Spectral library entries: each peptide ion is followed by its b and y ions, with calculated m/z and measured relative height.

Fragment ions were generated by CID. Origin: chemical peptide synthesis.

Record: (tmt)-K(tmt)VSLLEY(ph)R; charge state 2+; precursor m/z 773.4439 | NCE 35
(1128.7393; 999) b6
(418.1486; 699) y2
(686.4965; 420) b2
(587.4281; 390) b1
(860.3914; 350) y6
(959.4598; 330) y7
(999.6967; 200) b5
(564.8733; 160) b6 2+
(660.2753; 140) y4
(886.6126; 140) b4
(1371.7689; 120) b7
(500.3520; 50) b5 2+
(443.8099; 40) b4 2+
(547.1912; 40) y3
(387.1833; 30) y5 2+
(430.6993; 20) y6 2+

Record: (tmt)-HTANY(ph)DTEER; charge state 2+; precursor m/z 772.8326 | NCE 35
(1011.4135; 999) b6
(534.2518; 959) y4
(304.1616; 390) y2
(1077.3884; 310) y8
(1178.4362; 310) y9
(1241.5037; 260) b8
(1370.5463; 260) b9
(367.2291; 190) b1
(685.7768; 150) b9 2+
(539.3139; 140) b3
(468.2768; 120) b2
(1006.3513; 120) y7
(653.3568; 90) b4
(649.2787; 70) y5
(589.7217; 60) y9 2+
(892.3084; 60) y6
(896.3865; 60) b5
(621.2555; 50) b8 2+
(433.2041; 30) y3
(448.6969; 20) b5 2+
(506.2104; 20) b6 2+
(1112.4612; 10) b7

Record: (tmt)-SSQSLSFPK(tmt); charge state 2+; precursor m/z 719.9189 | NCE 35
(473.3285; 999) y2
(966.5094; 390) b7
(819.4410; 320) b6
(707.4290; 290) y4
(620.3969; 230) y3
(619.3249; 200) b4
(732.4089; 200) b5
(820.5130; 200) y5
(907.5450; 180) y6
(532.2928; 150) b3
(376.2757; 140) y1
(1122.6356; 90) y8
(317.2022; 70) b1
(404.2343; 60) b2
(1035.6036; 60) y7
(1063.5621; 20) b8

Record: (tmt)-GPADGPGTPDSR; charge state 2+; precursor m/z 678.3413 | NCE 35
(570.3085; 999) b4
(786.3741; 829) y8
(1094.5316; 569) b10
(262.1510; 390) y2
(882.4518; 90) b8
(1069.4908; 40) y11
(287.1917; 30) b1
(474.2307; 30) y4
(627.3300; 30) b5
(455.2816; 20) b3
(632.2998; 20) y6
(729.3526; 20) y7
(781.4042; 20) b7
(1181.5636; 20) b11
(575.2784; 10) y5
(901.4010; 10) y9

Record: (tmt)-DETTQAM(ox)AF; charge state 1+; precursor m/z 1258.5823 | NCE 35
(875.4308; 999) b6
(1093.5033; 899) b8
(804.3937; 689) b5
(1022.4662; 679) b7
(676.3351; 160) b4
(474.2397; 130) b2
(575.2874; 130) b3
(914.3924; 40) y8

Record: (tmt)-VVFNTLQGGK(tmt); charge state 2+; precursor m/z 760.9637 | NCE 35
(1093.6204; 999) y8
(1192.6887; 959) y9
(490.3187; 809) y3
(428.3070; 739) b2
(329.2386; 729) b1
(946.5519; 639) y7
(618.3773; 609) y4
(1031.6086; 569) b7
(575.3754; 509) b3
(731.4613; 480) y5
(689.4184; 440) b4
(903.5501; 440) b6
(376.2757; 430) y1
(790.4661; 400) b5
(832.5090; 390) y6
(1145.6516; 300) b9
(433.2972; 170) y2
(1088.6301; 100) b8
(547.3138; 90) y8 2+
(473.7796; 30) y7 2+
(416.7581; 10) y6 2+

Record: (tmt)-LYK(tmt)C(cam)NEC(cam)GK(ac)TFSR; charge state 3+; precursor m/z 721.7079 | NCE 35
(910.9347; 999) y12 2+
(827.4283; 649) b9 2+
(680.3726; 519) y5
(995.0024; 519) b12 2+
(569.3282; 490) b5 2+
(633.8495; 480) b6 2+
(897.4247; 450) y7
(877.9521; 430) b10 2+
(829.4030; 340) y11 2+
(737.3940; 260) y6
(343.2543; 230) b1
(432.2914; 190) b3 2+
(742.3755; 180) b8 2+
(570.7587; 170) y9 2+
(510.2671; 160) y4
(512.3067; 160) b4 2+
(713.8648; 160) b7 2+
(506.3176; 120) b2
(863.5755; 120) b3
(1026.4673; 120) y8
(951.4863; 110) b11 2+
(1140.5103; 110) y9
(1300.5409; 100) y10
(409.2194; 60) y3
(262.1510; 30) y2
(1266.6917; 30) b6
(513.7373; 20) y8 2+
(1137.6490; 20) b5
(1483.7438; 20) b8
(449.2160; 10) y7 2+
(1023.6061; 10) b4

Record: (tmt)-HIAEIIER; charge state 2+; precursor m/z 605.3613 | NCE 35
(843.4935; 999) y7
(680.3929; 989) b4
(730.4094; 799) y6
(530.3297; 789) y4
(367.2291; 669) b1
(1035.6036; 639) b7
(793.4769; 619) b5
(480.3132; 460) b2
(906.5610; 380) b6
(397.2421; 280) b5 2+
(551.3503; 260) b3
(340.7001; 230) b4 2+
(175.1190; 150) y1
(659.3723; 130) y5
(417.2456; 70) y3
(518.3054; 70) b7 2+
(453.7841; 60) b6 2+
(304.1616; 50) y2

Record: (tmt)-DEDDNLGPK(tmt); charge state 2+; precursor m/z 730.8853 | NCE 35
(704.2936; 999) b4
(757.4769; 749) y5
(589.2667; 609) b3
(530.3500; 490) y3
(872.5039; 430) y6
(474.2397; 350) b2
(988.4421; 310) b7
(931.4206; 300) b6
(818.3365; 220) b5
(345.1971; 170) b1
(376.2757; 130) y1
(987.5308; 120) y7
(1116.5735; 120) y8
(473.3285; 30) y2
(1085.4949; 20) b8

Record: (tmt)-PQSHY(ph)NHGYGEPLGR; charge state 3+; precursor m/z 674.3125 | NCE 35
(848.4261; 999) y8
(790.3301; 789) b11 2+
(442.2773; 739) y4
(628.3413; 629) y6
(791.4046; 549) y7
(615.7664; 519) b8 2+
(542.3136; 450) b3
(587.2556; 330) b7 2+
(923.9092; 280) b14 2+
(518.7262; 270) b6 2+
(697.2980; 250) b9 2+
(493.2462; 220) y9 2+
(571.3198; 220) y5
(1036.4451; 190) b6
(1173.5040; 190) b7
(922.4022; 150) b5
(725.8088; 130) b10 2+
(985.4850; 130) y9
(550.2676; 120) y10 2+
(679.3725; 110) b4
(838.8564; 100) b12 2+
(455.2816; 90) b2
(461.7047; 90) b5 2+
(847.8572; 80) y14 2+
(895.3985; 80) b13 2+
(783.8279; 70) y13 2+
(1099.5280; 70) y10
(340.1899; 60) b4 2+
(424.7167; 60) y8 2+
(345.2245; 50) y3
(740.3119; 40) y12 2+
(232.1404; 30) y2
(396.2060; 30) y7 2+
(286.1635; 20) y5 2+
(314.6743; 20) y6 2+
(327.2230; 20) b1

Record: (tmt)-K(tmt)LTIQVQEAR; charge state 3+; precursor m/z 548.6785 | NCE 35
(700.5121; 999) b2
(699.9397; 939) b8 2+
(521.8549; 908) b5 2+
(401.2836; 833) b3 2+
(635.4184; 620) b7 2+
(571.3891; 454) b6 2+
(246.1561; 439) y2
(457.8256; 348) b4 2+
(735.4583; 303) b9 2+
(730.3842; 272) y6
(294.2177; 227) b1 2+
(350.7597; 227) b2 2+
(602.3256; 227) y5
(843.4683; 197) y7
(503.2572; 182) y4
(175.1190; 136) y1
(944.5160; 121) y8
(1057.6000; 76) y9
(587.4281; 61) b1
(375.1987; 45) y3
(801.5599; 45) b3
(914.6439; 45) b4
(1042.7025; 45) b5
(1141.7709; 45) b6
(365.6957; 30) y6 2+
(422.2378; 30) y7 2+
(529.3036; 30) y9 2+

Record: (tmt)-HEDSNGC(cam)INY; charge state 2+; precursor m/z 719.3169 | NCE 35
(628.7800; 999) b9 2+
(515.2165; 270) b7 2+
(1142.5098; 220) b8
(571.7585; 110) b8 2+
(1029.4258; 100) b7
(611.2986; 70) b3
(812.3736; 60) b5
(869.3951; 60) b6
(296.1241; 50) y2
(435.2012; 30) b6 2+
(698.3307; 30) b4
(367.2291; 20) b1
(409.2082; 20) y3
(496.2717; 20) b2
(827.3352; 10) y7

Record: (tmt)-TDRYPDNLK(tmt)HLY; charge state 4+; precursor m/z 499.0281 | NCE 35
(566.9824; 999) b10 3+
(521.2961; 599) b9 3+
(489.2481; 100) b6 2+
(516.6226; 50) y10 3+
(546.2696; 50) b7 2+
(604.6771; 50) b11 3+
(295.1652; 40) y2
(446.2448; 40) b2
(508.8082; 40) y6 2+
(432.2242; 30) y3
(566.3217; 30) y7 2+
(614.8480; 30) y8 2+
(301.6766; 20) b3 2+
(696.3797; 20) y9 2+
(182.0812; 10) y1
(410.2344; 10) y8 3+
(602.8116; 10) b8 2+

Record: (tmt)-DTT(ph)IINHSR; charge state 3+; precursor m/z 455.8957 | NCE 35
(513.2528; 999) y4
(511.2450; 519) y8 2+
(345.1971; 506) b1
(399.2099; 493) y3
(257.1300; 467) y4 2+
(627.2589; 428) b3
(175.1190; 311) y1
(446.2448; 311) b2
(626.3369; 298) y5
(740.3429; 285) b4
(262.1510; 234) y2
(739.4210; 169) y6
(552.7681; 143) b7 2+
(596.2841; 143) b8 2+
(200.1086; 117) y3 2+
(853.4269; 91) b5